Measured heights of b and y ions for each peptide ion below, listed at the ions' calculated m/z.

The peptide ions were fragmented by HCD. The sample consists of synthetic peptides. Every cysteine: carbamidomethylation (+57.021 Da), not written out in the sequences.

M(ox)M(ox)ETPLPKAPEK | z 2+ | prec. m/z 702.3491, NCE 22
147.1128	27	y1
295.0781	56	b2
373.2082	100	y3
424.1207	29	b3
444.2453	37	y4
525.1683	79	b4
669.3930	84	y6
735.3052	34	b6
879.5298	74	y8
980.5775	22	y9
1031.4900	22	b9
1109.6201	13	y10

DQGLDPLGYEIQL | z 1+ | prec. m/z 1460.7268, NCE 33
132.1019	1	y1
244.0928	68	b2
260.1605	39	y2
301.1143	69	b3
373.2445	17	y3
414.1983	61	b4
502.2871	4	y4
529.2253	89	b5
626.2780	25	b6
665.3505	6	y5
739.3621	90	b7
796.3835	72	b8
835.4560	2	y7
932.5088	100	y8
959.4469	89	b9
1047.5356	6	y9
1088.4895	61	b10
1201.5735	20	b11
1329.6321	8	b12

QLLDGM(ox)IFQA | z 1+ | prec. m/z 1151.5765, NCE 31
218.1135	25	y2
242.1499	57	b2
355.2340	72	b3
365.1819	39	y3
470.2609	27	b4
674.3178	100	b6
787.4019	34	b7

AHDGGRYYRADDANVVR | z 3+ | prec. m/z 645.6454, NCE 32
175.1190	92	y1
209.1033	76	b2
274.1874	4	y2
297.6408	1	b6(2+)
324.1302	18	b3
373.2558	4	y3
381.1517	1	b4
487.2987	4	y4
508.2676	2	y9(2+)
538.7546	19	b9(2+)
558.3358	84	y5
574.2732	3	b10(2+)
589.7993	6	y10(2+)
594.2743	4	b6
631.7867	94	b11(2+)
671.3309	12	y11(2+)
673.3628	52	y6
689.3002	100	b12(2+)
724.8187	5	b13(2+)
781.8402	48	b14(2+)
788.3897	6	y7
806.4030	10	y14(2+)
831.3744	35	b15(2+)
859.4268	15	y8
863.9164	10	y15(2+)
880.9086	31	b16(2+)

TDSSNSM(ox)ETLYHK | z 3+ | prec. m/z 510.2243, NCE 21
147.1128	1	y1
217.0819	25	b2
284.1717	2	y2
304.1139	2	b3
331.1870	1	y5(2+)
395.7083	1	y6(2+)
447.2350	2	y3
469.2260	1	y7(2+)
512.7421	2	y8(2+)
560.3191	1	y4
569.7635	6	y9(2+)
592.2209	1	b6
613.2795	11	y10(2+)
656.7955	100	y11(2+)
661.3668	2	y5
691.7801	1	b12(2+)
714.3090	21	y12(2+)
790.4094	2	y6
937.4448	1	y7
1024.4768	1	y8

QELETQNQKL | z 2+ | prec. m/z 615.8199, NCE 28
132.1019	7	y1
258.1085	47	b2
260.1969	40	y2
366.2060	2	y6(2+)
371.1925	20	b3
388.2554	11	y3
430.7273	3	y7(2+)
487.2693	9	y8(2+)
500.2351	8	b4
502.2984	36	y4
550.2725	16	b9(2+)
630.3569	26	y5
729.3414	6	b6
731.4046	100	y6
860.4472	64	y7
971.4429	4	b8
973.5313	71	y8
1102.5739	10	y9

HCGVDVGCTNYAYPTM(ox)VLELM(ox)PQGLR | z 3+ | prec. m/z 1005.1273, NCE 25
175.1190	13	y1
569.2137	9	b5
570.3358	75	y5
632.2477	34	b11(2+)
667.7662	33	b12(2+)
717.3712	35	y6
758.8967	96	y13(2+)
830.4553	13	y7
840.4284	46	y14(2+)
959.4979	42	y8
1072.5819	18	y9
1171.6504	12	y10
1222.5231	12	b21(2+)
1334.5253	54	b12
1497.5885	100	b13
1516.7863	52	y13

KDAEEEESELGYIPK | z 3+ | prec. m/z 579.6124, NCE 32
147.1128	8	y1
244.1292	4	b2
244.1656	100	y2
260.6601	1	y4(2+)
315.1663	3	b3
345.7129	4	y6(2+)
351.6507	1	b6(2+)
357.2496	11	y3
416.1720	1	b7(2+)
444.2089	8	b4
459.6880	2	b8(2+)
520.3130	7	y4
524.2093	1	b9(2+)
573.2515	16	b5
577.3344	61	y5
609.2620	1	b11(2+)
690.4185	34	y6
702.2941	24	b6
819.4611	8	y7
831.3367	20	b7
906.4931	11	y8
918.3687	10	b8
1035.5356	2	y9
1047.4113	25	b9
1160.4954	1	b10
1217.5168	5	b11
1380.5802	3	b12

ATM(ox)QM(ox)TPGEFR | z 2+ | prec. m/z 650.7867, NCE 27
173.0921	5	b2
175.1190	10	y1
320.1275	7	b3
322.1874	30	y2
448.1860	9	b4
451.2299	3	y3
491.2266	5	y8(2+)
508.2514	7	y4
564.7443	48	y9(2+)
595.2214	10	b5
605.3042	100	y5
615.2681	17	y10(2+)
696.2691	9	b6
706.3519	45	y6
850.3433	1	b8
853.3873	30	y7
979.3859	2	b9
981.4459	38	y8
1126.4543	2	b10
1128.4812	7	y9

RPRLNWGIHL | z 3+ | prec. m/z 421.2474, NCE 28
132.1019	100	y1
269.1608	10	y2
382.2449	1	y3
439.2664	1	y4
440.7487	23	b7(2+)
497.2907	65	b8(2+)
553.3169	5	y9(2+)
565.8201	25	b9(2+)
625.3456	1	y5
880.4901	2	b7
993.5741	2	b8

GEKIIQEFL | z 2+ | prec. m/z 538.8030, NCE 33
132.1019	100	y1
187.0713	20	b2
279.1703	93	y2
315.1663	25	b3
335.2001	16	b6(2+)
399.7214	10	b7(2+)
428.2504	84	b4
536.2715	7	y4
541.3344	55	b5
669.3930	34	b6
798.4356	100	b7
890.5346	7	y7
945.5040	17	b8

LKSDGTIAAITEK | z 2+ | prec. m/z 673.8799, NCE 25
147.1128	5	y1
242.1863	46	b2
276.1554	4	y2
329.2183	7	b3
377.2031	14	y3
429.2400	1	b9(2+)
444.2453	12	b4
490.2871	6	y4
501.2667	2	b5
536.3058	1	b11(2+)
561.3243	7	y5
600.8271	1	b12(2+)
602.3144	4	b6
617.3379	42	y12(2+)
632.3614	13	y6
715.3985	4	b7
745.4454	8	y7
786.4356	3	b8
846.4931	4	y8
857.4727	4	b9
903.5146	16	y9
970.5568	7	b10
1018.5415	12	y10
1071.6045	2	b11
1105.5735	100	y11
1200.6471	3	b12
1233.6685	1	y12

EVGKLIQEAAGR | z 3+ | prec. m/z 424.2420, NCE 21
175.1190	2	y1
187.6110	5	y4(2+)
229.1183	5	b2
232.1404	23	y2
252.1323	1	y5(2+)
303.1775	66	y3
316.1616	15	y6(2+)
372.7036	2	y7(2+)
374.2146	74	y4
429.2456	2	y8(2+)
493.2931	3	y9(2+)
503.2572	96	y5
521.8038	100	y10(2+)
571.3380	6	y11(2+)
631.3158	28	y6
744.3999	5	y7
857.4839	4	y8